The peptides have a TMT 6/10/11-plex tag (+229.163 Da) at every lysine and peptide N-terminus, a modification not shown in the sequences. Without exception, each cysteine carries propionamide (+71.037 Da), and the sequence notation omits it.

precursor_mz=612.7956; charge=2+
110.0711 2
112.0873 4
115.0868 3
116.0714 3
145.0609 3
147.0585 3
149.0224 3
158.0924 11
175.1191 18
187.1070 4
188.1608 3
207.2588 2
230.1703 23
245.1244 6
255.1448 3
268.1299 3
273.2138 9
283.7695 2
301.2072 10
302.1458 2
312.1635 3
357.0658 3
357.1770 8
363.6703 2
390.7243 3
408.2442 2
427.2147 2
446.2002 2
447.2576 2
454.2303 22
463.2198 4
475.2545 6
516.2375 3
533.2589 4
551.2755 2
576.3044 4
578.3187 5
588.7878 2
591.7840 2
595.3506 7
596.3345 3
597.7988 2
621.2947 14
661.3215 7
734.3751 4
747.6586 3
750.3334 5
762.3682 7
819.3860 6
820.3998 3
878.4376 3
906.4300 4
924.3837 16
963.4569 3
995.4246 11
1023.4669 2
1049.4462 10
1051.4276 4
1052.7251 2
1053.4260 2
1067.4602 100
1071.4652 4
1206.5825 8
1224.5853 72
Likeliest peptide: ACEGTGSGSR, probability 0.99
Mods: only the fixed ones
Elemental formula: C44[13C]4H82N15[15N]O19S
Calculated mass: 1223.5767 Da
Precursor mass error: -0.1 ppm
Explained intensity: 47%
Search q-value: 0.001
Protein's organism: Mus musculus
Measured neutral mass: 1223.577 Da
Residues the ladder does not order: G8-S9
Explained peaks:
immonium R-17	112.0873
y1-17	158.0924
y1	175.1191
cleaved tag	230.1703
y2-17	245.1244
a1	273.2138
b1	301.2072
y3-17	302.1458
y5-17	446.2002
a2	447.2576
y5	463.2198
b2	475.2545
a3	576.3044
y7	621.2947
b4	661.3215
a5	734.3751
y8	750.3334
b5	762.3682
b6	819.3860
b7	906.4300
y9	924.3837
precursor	1224.5853

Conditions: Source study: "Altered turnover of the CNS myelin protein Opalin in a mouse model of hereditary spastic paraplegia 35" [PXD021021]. Organism(s): Mus musculus. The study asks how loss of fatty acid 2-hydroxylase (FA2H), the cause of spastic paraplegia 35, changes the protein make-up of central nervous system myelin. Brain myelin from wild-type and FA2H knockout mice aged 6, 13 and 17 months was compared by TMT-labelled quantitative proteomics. The digestion used trypsin. Recorded on LTQ Orbitrap Velos. The software merged each recognised isotope cluster into one peak at charge 1.